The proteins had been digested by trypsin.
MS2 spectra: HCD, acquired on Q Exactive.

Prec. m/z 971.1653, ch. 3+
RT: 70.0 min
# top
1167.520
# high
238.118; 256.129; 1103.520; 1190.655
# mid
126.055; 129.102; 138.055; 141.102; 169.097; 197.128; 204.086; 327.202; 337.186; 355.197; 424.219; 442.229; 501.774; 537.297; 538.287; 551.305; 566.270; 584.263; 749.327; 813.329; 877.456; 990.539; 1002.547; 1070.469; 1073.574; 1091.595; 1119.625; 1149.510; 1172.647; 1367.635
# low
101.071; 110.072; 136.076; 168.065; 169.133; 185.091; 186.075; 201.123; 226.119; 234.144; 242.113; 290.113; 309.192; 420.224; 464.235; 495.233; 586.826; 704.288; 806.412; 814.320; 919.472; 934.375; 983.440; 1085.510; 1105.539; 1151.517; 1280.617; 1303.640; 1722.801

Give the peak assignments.
234.14 (y(2)) | 464.24 (y(4)) | 813.33 (y(7)) | 983.44 (y(9)) | 1070.47 (y(10)) | 1167.52 (y(11)) | 584.26 (y(11)++) | 1367.64 (y(13)) | 169.10 (b(2)) | 566.27 (b(5)) | 877.46 (b(8)) | 990.54 (b(9)) | 1091.60 (b(10)) | 1190.66 (b(11)) | 129.10 (y(1)-H2O) | 749.33 (y(7)-CH4SO) | 1103.52 (y(11)-CH4SO) | 1149.51 (y(11)-H2O) | 1303.64 (y(13)-CH4SO) | 1073.57 (b(10)-H2O) | 537.30 (b(10)-H2O++) | 1172.65 (b(11)-H2O) | 586.83 (b(11)-H2O++) | 141.10 (a(2)) | 169.13 (int. VP-CO) | 185.09 (int. PS) | 197.13 (int. VP) | 201.12 (int. TV) | 238.12 (int. PAS-H2O) | 242.11 (int. PSG) | 256.13 (int. PAS) | 355.20 (int. VPAS) | 442.23 (int. PASVS) | 495.23 (int. PPHY) | 110.07 (imm(H)) | 136.08 (imm(Y))

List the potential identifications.
  APPHYPTLLTVPASVSLPSGISM(ox)DTESK (confident, 99%)

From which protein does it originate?
Zinc finger protein 384 (ZNF384, Q8TF68), residues 45 to 72.

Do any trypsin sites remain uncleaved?
The peptide contains none.

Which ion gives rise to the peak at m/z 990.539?
m/z: 990.539 | Ion: b(9) | Description: the first 9 residues (APPHYPTLL), charge 1+